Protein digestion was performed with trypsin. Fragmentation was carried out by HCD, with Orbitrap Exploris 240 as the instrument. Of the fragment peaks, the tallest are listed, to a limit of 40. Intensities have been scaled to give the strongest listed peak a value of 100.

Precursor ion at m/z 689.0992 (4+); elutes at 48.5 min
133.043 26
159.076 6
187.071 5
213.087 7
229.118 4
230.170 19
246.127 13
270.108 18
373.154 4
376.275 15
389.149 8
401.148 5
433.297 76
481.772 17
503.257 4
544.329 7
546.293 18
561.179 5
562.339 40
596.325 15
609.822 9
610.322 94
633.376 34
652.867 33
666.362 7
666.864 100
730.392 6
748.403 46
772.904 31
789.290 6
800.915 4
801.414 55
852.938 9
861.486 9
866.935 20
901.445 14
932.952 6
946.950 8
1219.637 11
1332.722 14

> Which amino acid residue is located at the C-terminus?
Lysine, written K.

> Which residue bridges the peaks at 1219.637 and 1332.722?
A residue mass of 113.084, that of leucine or isoleucine (L/I), matches the observed gap of 113.085.

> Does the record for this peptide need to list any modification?
Yes. The peptide carries the following: a TMT 6/10/11-plex tag on the N-terminus, a TMT 6/10/11-plex tag on K3, carbamidomethylation on C12 and a TMT 6/10/11-plex tag on K18.

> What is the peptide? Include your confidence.
(+229.16)-MEK(+229.16)DEQIPDGMC(+57.02)IDAEGK(+229.16)
Confidence: 99%

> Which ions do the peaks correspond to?
376.275 (y1+) | 433.297 (y2+) | 562.339 (y3+) | 633.376 (y4+) | 748.403 (y5+) | 861.486 (y6+) | 481.772 (b4++) | 546.293 (b5++) | 1219.637 (b6+) | 610.322 (b6++) | 1332.722 (b7+) | 666.864 (b7++) | 772.904 (b9++) | 801.414 (b10++) | 866.935 (b11++) | 946.950 (b12++) | 544.329 (y3-H2O+) | 730.392 (y5-H2O+) | 159.076 (int(DA-CO)) | 187.071 (int(DA)) | 213.087 (int(PD)) | 229.118 (int(ID)) | 270.108 (int(PDG)) | 389.149 (int(C(+57.02)ID)) | 401.148 (int(PDGM)) | 561.179 (int(PDGMC(+57.02))) | 133.043 (imm C(cam)) | 230.170 (intact tag)

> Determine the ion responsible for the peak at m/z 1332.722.
Ion b7+ is the peak at m/z 1332.722: the first 7 residues (MEKDEQI), charge 1+.

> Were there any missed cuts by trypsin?
Total missed: 1 (after K3).